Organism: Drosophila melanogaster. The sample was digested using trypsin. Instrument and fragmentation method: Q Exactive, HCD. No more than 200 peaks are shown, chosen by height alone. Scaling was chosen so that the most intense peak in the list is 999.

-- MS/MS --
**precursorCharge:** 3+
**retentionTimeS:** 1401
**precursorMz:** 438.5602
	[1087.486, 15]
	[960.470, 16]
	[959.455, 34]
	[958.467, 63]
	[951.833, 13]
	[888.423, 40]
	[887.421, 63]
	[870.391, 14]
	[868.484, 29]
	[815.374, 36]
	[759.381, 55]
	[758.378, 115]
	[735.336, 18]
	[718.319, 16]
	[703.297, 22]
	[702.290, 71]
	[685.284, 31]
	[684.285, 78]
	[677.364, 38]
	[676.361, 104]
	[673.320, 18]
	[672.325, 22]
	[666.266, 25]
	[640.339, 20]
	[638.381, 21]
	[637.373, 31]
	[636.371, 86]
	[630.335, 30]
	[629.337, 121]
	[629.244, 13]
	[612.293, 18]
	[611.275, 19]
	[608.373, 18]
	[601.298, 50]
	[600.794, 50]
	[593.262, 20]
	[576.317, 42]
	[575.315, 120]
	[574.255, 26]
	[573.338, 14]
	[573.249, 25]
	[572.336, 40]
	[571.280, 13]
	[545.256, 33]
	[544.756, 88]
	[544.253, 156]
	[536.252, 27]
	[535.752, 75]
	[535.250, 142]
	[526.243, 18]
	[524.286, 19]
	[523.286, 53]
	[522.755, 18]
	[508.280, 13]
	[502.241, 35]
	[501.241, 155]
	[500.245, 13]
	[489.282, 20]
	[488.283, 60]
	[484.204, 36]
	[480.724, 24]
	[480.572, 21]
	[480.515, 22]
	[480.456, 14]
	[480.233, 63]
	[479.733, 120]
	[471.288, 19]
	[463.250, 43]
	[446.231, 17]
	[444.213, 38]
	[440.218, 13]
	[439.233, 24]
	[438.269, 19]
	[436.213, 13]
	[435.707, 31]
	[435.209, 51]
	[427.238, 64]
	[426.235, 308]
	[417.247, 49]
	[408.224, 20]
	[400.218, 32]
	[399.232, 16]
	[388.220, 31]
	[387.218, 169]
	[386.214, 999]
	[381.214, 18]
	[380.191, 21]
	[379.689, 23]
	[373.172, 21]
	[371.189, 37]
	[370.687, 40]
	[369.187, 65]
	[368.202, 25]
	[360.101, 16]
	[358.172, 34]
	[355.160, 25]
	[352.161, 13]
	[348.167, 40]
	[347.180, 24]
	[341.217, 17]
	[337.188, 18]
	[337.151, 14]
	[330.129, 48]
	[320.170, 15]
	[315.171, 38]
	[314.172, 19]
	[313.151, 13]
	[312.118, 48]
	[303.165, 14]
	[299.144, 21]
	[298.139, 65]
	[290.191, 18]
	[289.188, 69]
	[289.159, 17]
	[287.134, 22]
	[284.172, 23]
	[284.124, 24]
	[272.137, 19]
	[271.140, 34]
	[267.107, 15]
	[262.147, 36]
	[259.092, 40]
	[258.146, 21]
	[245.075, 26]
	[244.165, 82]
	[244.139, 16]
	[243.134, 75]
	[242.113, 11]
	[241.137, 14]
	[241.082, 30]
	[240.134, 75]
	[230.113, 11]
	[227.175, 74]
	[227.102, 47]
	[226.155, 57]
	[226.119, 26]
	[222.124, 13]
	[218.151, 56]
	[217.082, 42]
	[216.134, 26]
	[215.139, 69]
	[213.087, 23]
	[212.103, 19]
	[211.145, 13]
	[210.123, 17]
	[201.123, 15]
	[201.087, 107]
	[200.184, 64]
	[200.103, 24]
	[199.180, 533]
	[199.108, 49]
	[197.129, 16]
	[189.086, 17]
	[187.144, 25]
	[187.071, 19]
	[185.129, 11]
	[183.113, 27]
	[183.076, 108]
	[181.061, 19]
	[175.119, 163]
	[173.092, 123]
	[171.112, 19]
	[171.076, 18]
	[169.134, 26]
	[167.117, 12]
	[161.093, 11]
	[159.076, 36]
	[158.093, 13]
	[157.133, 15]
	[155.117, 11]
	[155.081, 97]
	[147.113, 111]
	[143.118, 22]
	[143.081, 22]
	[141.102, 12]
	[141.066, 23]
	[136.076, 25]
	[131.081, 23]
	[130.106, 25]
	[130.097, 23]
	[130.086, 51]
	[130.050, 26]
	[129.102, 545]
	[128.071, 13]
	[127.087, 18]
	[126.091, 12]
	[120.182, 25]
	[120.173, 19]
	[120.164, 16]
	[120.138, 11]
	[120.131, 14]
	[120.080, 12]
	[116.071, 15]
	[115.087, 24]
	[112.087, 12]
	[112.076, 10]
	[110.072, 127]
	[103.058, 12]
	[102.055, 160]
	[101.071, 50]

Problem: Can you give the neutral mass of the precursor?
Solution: The calculation (m/z − 1.00728) × 3 returns 1312.659 Da.

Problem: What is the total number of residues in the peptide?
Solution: Residue count: 11.

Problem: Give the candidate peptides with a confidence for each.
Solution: LIEAEEKDPNR (almost certain, 99%)

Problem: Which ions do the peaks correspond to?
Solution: 102.055 -> Imm-E | 103.058 -> Imm-E iso1 | 112.087 -> Imm-R-NH3 | 158.093 -> y1-NH3 | 175.119 -> y1 | 199.180 -> a2 | 200.184 -> a2 iso1 | 227.175 -> b2 | 272.137 -> y2-NH3 | 289.159 -> y2 | 312.118 -> EAE-H2O internal | 314.172 -> IEA internal | 315.171 -> y5++ | 330.129 -> EAE internal | 355.160 -> EKD-H2O internal | 368.202 -> y3-H2O | 369.187 -> y3-NH3 | 370.687 -> y6-H2O++ | 371.189 -> y6-H2O++ iso1 | 373.172 -> EKD internal | 379.689 -> y6++ | 380.191 -> y6++ iso1 | 386.214 -> y3 | 387.218 -> y3 iso1 | 388.220 -> y3 iso2 | 435.209 -> y7-H2O++ | 435.707 -> y7-H2O++ iso1 | 444.213 -> y7++ | 479.733 -> y8++ | 480.233 -> y8++ iso1 | 501.241 -> y4 | 502.241 -> y4 iso1 | 535.250 -> y9-H2O++ | 535.752 -> y9-H2O++ iso1 | 536.252 -> y9-H2O++ iso2 | 544.253 -> y9++ | 544.756 -> y9++ iso1 | 545.256 -> y9++ iso2 | 600.794 -> y10++ | 601.298 -> y10++ iso1 | 629.337 -> y5 | 630.335 -> y5 iso1 | 758.378 -> y6 | 759.381 -> y6 iso1 | 870.391 -> y7-NH3 | 887.421 -> y7 | 888.423 -> y7 iso1